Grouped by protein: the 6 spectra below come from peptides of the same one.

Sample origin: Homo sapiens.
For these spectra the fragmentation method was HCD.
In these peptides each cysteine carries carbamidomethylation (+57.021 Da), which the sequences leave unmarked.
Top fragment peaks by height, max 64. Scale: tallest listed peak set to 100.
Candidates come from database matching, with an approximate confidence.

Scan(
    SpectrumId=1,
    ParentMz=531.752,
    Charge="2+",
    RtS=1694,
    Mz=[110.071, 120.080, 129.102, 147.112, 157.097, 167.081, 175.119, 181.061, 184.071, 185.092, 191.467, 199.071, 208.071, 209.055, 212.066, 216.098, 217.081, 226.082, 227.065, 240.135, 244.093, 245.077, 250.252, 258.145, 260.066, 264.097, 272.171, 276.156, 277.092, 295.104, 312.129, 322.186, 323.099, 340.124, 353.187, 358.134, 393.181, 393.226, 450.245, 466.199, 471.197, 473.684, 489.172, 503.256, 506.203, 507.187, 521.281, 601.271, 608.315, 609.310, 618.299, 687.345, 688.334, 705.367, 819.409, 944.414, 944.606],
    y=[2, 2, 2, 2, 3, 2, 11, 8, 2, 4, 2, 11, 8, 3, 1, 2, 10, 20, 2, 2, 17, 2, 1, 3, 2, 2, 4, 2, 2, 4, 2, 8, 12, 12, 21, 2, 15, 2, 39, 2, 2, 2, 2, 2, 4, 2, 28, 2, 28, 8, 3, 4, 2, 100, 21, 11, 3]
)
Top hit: ENNPSAGAFR, confident, 99%
Peak labels: y1+ at 175.119, y2+ at 322.186, y3+ at 393.226, y4+ at 450.245, y5+ at 521.281, y6+ at 608.315, y7+ at 705.367, y7++ at 353.187, y8+ at 819.409, b2+ at 244.093, b3+ at 358.134, y7-NH3+ at 688.334, b2-H2O+ at 226.082, b2-NH3+ at 227.065, b3-H2O+ at 340.124, a2+ at 216.098, int(PS-CO) at 157.097, int(PS-H2O) at 167.081, int(PS) at 185.092, imm. F at 120.080

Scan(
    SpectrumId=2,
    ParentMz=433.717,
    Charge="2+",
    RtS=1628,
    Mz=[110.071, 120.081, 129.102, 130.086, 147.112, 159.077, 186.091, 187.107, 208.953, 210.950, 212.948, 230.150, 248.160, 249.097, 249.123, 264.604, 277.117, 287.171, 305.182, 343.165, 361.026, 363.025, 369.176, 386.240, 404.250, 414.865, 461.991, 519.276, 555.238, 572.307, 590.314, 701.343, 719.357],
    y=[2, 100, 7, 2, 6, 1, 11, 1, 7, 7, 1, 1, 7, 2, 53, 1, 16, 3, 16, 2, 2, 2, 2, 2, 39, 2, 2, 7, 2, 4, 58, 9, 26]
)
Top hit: FEADVGTK, confident, 99%
Peak labels: y1+ at 147.112, y2+ at 248.160, y3+ at 305.182, y4+ at 404.250, y5+ at 519.276, y6+ at 590.314, y7+ at 719.357, b2+ at 277.117, y1-H2O+ at 129.102, y1-NH3+ at 130.086, y2-H2O+ at 230.150, y3-H2O+ at 287.171, y4-H2O+ at 386.240, y6-H2O+ at 572.307, y7-H2O+ at 701.343, a2+ at 249.123, int(GT) at 159.077, imm. F at 120.081

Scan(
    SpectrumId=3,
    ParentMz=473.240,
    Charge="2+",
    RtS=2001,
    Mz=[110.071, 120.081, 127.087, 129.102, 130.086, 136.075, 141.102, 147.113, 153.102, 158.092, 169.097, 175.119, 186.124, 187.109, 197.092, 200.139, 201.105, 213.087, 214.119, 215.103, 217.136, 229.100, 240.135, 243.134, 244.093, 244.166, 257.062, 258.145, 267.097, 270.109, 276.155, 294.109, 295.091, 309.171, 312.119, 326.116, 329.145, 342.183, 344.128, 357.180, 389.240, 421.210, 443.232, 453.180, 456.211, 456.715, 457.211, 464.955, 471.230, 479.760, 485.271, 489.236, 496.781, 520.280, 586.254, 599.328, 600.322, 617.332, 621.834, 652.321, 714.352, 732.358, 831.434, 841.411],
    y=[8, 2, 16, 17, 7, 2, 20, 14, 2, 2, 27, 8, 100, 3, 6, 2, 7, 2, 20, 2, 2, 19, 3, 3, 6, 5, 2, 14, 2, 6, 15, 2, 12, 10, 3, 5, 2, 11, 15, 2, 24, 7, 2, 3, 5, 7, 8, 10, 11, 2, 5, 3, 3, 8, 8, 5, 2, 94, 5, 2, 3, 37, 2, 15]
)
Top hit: NVDPMLEK, confident, 99%
Peak labels: y1+ at 147.113, y2+ at 276.155, y3+ at 389.240, y4+ at 520.280, y5+ at 617.332, y5++ at 309.171, y6+ at 732.358, y7+ at 831.434, b2+ at 214.119, b3+ at 329.145, y1-H2O+ at 129.102, y1-NH3+ at 130.086, y2-H2O+ at 258.145, y6-H2O+ at 714.352, b2-NH3+ at 197.092, b3-NH3+ at 312.119, a2+ at 186.124, int(VD-CO) at 187.109, int(PM-CO) at 201.105, int(DP) at 213.087, int(VD) at 215.103, int(PM) at 229.100, int(LE) at 243.134, int(PML) at 342.183, int(DPM) at 344.128, int(DPML) at 457.211, int(PMLE) at 471.230

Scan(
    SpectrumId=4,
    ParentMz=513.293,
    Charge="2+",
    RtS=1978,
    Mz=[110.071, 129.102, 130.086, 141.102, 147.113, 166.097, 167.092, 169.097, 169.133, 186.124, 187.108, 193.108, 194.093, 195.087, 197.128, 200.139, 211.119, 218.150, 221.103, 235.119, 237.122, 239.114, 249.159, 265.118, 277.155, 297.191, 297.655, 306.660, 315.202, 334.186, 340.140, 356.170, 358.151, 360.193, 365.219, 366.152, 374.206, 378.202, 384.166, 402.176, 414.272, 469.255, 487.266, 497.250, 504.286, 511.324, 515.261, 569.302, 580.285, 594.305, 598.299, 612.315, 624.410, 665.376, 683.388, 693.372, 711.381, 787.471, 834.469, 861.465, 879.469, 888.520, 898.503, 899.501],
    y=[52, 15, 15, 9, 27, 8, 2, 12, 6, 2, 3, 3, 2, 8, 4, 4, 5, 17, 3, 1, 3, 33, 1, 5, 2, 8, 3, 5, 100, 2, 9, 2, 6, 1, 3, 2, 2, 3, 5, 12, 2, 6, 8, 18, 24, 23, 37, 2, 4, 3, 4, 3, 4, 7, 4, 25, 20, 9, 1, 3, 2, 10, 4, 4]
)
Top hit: HTYIPVPAK, confident, 99%
Peak labels: y1+ at 147.113, y2+ at 218.150, y3+ at 315.202, y4+ at 414.272, y5+ at 511.324, y6+ at 624.410, y7+ at 787.471, y8+ at 888.520, b2+ at 239.114, b3+ at 402.176, b4+ at 515.261, b5+ at 612.315, b5++ at 306.660, b6+ at 711.381, b8+ at 879.469, y1-H2O+ at 129.102, y1-NH3+ at 130.086, y2-H2O+ at 200.139, y3-H2O+ at 297.191, b2-H2O+ at 221.103, b3-H2O+ at 384.166, b4-H2O+ at 497.250, b5-H2O+ at 594.305, b5-H2O++ at 297.655, b6-H2O+ at 693.372, b8-H2O+ at 861.465, a2+ at 211.119, a4+ at 487.266, a6+ at 683.388, precursor-H2O++ at 504.286, int(PA-CO) at 141.102, int(PA) at 169.097, int(PV-CO) at 169.133, int(PV) at 197.128, int(TY-CO) at 237.122, int(YI-CO) at 249.159, int(TY) at 265.118, int(YI) at 277.155, int(TYI-H2O) at 360.193, int(PVPA) at 365.219, int(YIP) at 374.206, int(TYI) at 378.202, imm. H at 110.071

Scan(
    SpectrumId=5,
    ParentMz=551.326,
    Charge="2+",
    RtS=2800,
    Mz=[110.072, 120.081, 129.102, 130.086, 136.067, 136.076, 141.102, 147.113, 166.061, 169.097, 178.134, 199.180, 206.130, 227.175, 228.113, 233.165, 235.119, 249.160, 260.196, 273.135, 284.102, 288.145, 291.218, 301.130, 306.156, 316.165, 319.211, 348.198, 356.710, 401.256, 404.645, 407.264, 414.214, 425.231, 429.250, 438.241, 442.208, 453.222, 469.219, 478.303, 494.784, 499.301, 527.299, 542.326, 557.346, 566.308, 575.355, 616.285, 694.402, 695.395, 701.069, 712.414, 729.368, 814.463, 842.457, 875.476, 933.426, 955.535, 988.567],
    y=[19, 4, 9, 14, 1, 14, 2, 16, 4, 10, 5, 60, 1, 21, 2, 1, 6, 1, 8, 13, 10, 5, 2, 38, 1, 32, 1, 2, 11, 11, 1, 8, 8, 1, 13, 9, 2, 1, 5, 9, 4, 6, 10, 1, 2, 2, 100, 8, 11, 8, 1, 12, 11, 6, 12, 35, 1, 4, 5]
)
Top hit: LIYHPAFIK, confident, 99%
Peak labels: y1+ at 147.113, y2+ at 260.196, y3+ at 407.264, y4+ at 478.303, y5+ at 575.355, y6+ at 712.414, y6++ at 356.710, y7+ at 875.476, y7++ at 438.241, y8+ at 988.567, y8++ at 494.784, b2+ at 227.175, b4+ at 527.299, b6+ at 695.395, b6++ at 348.198, b7+ at 842.457, b8+ at 955.535, y1-H2O+ at 129.102, y1-NH3+ at 130.086, a2+ at 199.180, a4+ at 499.301, a7+ at 814.463, precursor-H2O++ at 542.326, int(PA-CO) at 141.102, int(PA) at 169.097, int(HP) at 235.119, int(YH-CO) at 273.135, int(YH) at 301.130, int(HPA) at 306.156, int(PAF) at 316.165, int(IYH) at 414.214, int(PAFI) at 429.250, int(HPAF) at 453.222, int(YHPA) at 469.219, imm. H at 110.072, imm. F at 120.081, imm. Y at 136.076

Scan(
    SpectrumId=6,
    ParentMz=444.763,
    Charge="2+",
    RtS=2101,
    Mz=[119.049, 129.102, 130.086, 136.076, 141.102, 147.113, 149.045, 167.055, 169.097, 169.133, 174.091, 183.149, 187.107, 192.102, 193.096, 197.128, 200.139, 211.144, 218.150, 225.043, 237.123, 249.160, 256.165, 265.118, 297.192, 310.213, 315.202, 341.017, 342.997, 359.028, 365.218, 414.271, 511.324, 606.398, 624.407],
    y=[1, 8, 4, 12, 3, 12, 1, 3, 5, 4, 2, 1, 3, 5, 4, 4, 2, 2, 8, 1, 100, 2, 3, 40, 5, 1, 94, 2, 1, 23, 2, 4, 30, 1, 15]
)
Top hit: TYIPVPAK, confident, 99%
Peak labels: y1+ at 147.113, y2+ at 218.150, y3+ at 315.202, y4+ at 414.271, y5+ at 511.324, y5++ at 256.165, y6+ at 624.407, b2+ at 265.118, y1-H2O+ at 129.102, y1-NH3+ at 130.086, y2-H2O+ at 200.139, y3-H2O+ at 297.192, a2+ at 237.123, int(PA-CO) at 141.102, int(PA) at 169.097, int(PV-CO) at 169.133, int(IP-CO) at 183.149, int(PV) at 197.128, int(IP) at 211.144, int(IPV) at 310.213, int(PVPA) at 365.218, imm. Y at 136.076

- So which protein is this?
  CMP-N-acetylneuraminate-beta-galactosamide-alpha-2,3-sialyltransferase 1 (ST3GAL1, Q11201).

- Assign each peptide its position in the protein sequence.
  NVDPMLEK (127-134), FEADVGTK (177-184), HTYIPVPAK (228-236), TYIPVPAK (229-236), LIYHPAFIK (245-253), ENNPSAGAFR (302-311).

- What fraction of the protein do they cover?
  The protein has 340 residues and they cover 44 of them (13%).